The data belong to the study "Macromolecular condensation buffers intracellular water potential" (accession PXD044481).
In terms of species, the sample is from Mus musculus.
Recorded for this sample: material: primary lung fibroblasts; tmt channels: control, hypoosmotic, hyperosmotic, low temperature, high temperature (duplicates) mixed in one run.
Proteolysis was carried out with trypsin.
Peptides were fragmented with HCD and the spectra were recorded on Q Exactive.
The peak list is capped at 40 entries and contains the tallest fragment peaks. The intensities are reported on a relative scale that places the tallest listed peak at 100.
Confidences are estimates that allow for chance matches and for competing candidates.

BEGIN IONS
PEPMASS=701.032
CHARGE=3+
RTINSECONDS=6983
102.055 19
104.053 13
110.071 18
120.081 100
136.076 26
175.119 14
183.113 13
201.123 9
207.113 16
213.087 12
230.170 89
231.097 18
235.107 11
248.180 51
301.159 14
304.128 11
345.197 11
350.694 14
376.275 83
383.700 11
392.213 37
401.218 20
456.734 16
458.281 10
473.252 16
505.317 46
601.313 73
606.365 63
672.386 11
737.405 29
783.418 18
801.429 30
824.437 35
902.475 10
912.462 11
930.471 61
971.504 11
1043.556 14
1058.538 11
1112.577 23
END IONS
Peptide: (tmt)-DQQVTELSFSMTEK(tmt), 0.99
Modified residues: a TMT 6/10/11-plex tag on the N-terminus and a TMT 6/10/11-plex tag on K14
Molecular formula: C85[13C]8H151N19[15N]2O31S
Monoisotopic mass: 2100.0815 Da
Share of listed intensity explained: 77%
Species: Mus musculus
Observed mass: 2100.074 Da
Residues whose order the peaks leave open: V4-T5
Fragment annotation: {"102.055": "Imm-E", "104.053": "Imm-M", "120.081": "Imm-F", "183.113": "internal-VT-H2O", "201.123": "internal-VT", "207.113": "internal-SF-CO", "213.087": "internal-TE-H2O", "230.170": "cleaved tag", "231.097": "internal-TE", "235.107": "internal-SF", "345.197": "b1+", "376.275": "y1+", "473.252": "b2+", "505.317": "y2+", "601.313": "b3+", "606.365": "y3+", "737.405": "y4+", "783.418": "b5-H2O+", "801.429": "b5+", "824.437": "y5+", "902.475": "a6+", "912.462": "b6-H2O+", "930.471": "b6+", "971.504": "y6+", "1043.556": "b7+", "1058.538": "y7+", "1112.577": "b8-H2O+"}